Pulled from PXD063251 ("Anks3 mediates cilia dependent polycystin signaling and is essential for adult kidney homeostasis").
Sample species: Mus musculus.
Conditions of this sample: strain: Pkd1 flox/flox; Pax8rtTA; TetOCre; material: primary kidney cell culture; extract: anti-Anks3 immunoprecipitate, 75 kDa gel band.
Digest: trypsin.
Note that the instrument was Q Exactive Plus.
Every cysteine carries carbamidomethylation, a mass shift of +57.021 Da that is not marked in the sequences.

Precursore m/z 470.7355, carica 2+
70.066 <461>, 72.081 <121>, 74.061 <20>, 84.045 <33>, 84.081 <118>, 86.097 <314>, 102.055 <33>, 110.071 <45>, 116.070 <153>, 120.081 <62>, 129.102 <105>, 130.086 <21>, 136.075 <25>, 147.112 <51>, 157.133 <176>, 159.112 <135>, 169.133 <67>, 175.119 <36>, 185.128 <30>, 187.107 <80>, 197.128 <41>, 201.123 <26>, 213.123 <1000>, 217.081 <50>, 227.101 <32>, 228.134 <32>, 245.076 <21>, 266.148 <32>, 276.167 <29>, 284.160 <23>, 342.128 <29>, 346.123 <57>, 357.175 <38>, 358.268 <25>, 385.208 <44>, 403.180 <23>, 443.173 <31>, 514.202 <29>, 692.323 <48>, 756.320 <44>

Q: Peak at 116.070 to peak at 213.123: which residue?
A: Gap of 97.053 observed, consistent with residue mass 97.053 for proline (P).

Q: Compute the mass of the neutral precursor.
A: Computed: 939.456 Da. Method: (m/z − 1.00728) × 2.

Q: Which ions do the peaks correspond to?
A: 116.070 y1, 213.123 y2, 187.107 b2, 403.180 b4, 159.112 a2, 169.133 PV-CO internal, 197.128 PV internal, 201.123 VT internal, 217.081 TD internal, 227.101 EP internal, 245.076 DE internal, 342.128 DEP internal, 346.123 TDE internal, 70.066 Imm-P, 72.081 Imm-V, 74.061 Imm-T, 84.045 Imm-E-H2O, 102.055 Imm-E

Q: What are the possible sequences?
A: SVTDEPVPP
P(correct): 0.98
Other contenders: n/a

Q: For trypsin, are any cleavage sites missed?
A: No missed sites.

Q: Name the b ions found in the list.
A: b2 and b4.

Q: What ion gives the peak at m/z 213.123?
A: The ion y2 gives the peak at m/z 213.123; it corresponds to the last 2 residues (PP), charge 1+.

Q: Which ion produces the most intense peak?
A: Ion: y2. m/z: 213.123. Corresponds to the last 2 residues (PP), charge 1+.